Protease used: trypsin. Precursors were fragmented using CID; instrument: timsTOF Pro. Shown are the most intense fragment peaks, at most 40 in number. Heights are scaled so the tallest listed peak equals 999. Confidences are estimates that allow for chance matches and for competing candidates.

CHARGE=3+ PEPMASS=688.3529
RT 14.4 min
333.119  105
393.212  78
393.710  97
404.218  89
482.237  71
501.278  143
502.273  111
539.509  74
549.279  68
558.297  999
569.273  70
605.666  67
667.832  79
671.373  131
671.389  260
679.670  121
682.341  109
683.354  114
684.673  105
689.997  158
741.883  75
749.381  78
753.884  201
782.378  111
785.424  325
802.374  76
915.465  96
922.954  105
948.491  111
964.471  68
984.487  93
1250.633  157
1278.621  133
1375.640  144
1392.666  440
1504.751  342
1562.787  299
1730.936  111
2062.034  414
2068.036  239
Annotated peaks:
404.218: y4
501.278: y5
558.297: y6
671.389: y7
785.424: y8
393.212: y8^2
948.491: y9
1730.936: y16
333.119: b3
802.374: b7
915.465: b8
1278.621: b11
1392.666: b12
1562.787: b14
984.487: b9-H2O
549.279: b10-H2O^2
1375.640: b12-NH3
1250.633: a11
682.341: parent-H2O^3
Top hit: ANM(ox)P(ox)DKIISLYNIGPAASR
Confidence in the match: 70%
Precursor neutral mass: 2062.037 Da